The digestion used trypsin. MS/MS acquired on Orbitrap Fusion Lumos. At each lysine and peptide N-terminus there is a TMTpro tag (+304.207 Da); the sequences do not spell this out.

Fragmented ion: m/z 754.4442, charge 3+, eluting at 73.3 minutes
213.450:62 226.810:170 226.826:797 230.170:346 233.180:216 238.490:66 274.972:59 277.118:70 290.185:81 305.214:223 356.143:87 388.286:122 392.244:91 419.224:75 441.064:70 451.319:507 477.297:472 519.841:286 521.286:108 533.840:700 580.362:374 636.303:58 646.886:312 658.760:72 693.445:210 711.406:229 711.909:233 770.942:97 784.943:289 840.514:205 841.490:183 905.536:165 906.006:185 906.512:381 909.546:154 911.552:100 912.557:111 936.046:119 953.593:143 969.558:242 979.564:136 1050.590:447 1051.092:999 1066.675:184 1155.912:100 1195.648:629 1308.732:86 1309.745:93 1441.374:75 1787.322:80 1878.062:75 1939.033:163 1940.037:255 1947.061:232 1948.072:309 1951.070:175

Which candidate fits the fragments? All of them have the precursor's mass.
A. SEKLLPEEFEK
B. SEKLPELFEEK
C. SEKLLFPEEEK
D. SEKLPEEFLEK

Choose D, SEKLPEEFLEK.

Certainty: confident
Fragment annotation: 277.118 [int(EF)], 305.214 [intact tag], 356.143 [int(PEE)], 392.244 [b1], 451.319 [y1], 477.297 [b3(2+)], 521.286 [b2], 533.840 [b4(2+)], 580.362 [y2], 646.886 [b6(2+)], 693.445 [y3], 711.406 [b7(2+)], 711.909 [b7(2+) 13C], 784.943 [b8(2+)], 840.514 [y4], 841.490 [b9(2+)], 906.006 [b10(2+)], 906.512 [b10(2+) 13C], 953.593 [b3], 969.558 [y5], 1066.675 [b4], 1195.648 [y7], 1308.732 [y8], 1309.745 [y8 13C]